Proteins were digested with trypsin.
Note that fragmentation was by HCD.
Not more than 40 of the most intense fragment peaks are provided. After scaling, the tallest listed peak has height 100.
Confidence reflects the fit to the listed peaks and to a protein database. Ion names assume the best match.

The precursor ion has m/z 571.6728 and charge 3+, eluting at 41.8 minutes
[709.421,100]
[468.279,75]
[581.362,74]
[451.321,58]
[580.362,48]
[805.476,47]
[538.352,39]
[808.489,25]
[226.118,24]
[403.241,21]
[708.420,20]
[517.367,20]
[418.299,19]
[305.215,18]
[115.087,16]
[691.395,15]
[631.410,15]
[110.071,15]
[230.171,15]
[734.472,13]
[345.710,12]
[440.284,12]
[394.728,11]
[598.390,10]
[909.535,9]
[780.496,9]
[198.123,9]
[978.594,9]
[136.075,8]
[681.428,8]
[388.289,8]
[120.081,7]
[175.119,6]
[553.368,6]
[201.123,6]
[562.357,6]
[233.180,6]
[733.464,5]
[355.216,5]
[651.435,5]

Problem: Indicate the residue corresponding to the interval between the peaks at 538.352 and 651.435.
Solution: The interval measures 113.083 and matches leucine or isoleucine (L/I), residue mass 113.084.

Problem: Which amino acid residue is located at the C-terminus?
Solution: Lysine, written K.

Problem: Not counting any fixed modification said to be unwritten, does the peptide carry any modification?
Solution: Yes, record a TMTpro tag on the N-terminus and a TMTpro tag on K10.

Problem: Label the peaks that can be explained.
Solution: 451.321 = y1 +K(tmtpro); 538.352 = y2 +S; 651.435 = y3 +L; 418.299 = b1 +(tmtpro)-L; 517.367 = b2 +V; 631.410 = b3 +N; 305.215 = cleaved tag

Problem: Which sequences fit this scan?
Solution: (tmtpro)-LVNTSENLSK(tmtpro)
Estimated probability: 99%

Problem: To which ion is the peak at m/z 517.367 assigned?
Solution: m/z 517.367 represents b2, namely the first 2 residues (LV), charge 1+.

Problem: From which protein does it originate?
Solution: Vesicle transport through interaction with t-SNAREs homolog 1B (VTI1B, Q9UEU0), residues 181 to 190.

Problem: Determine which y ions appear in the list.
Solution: y1, y2 and y3.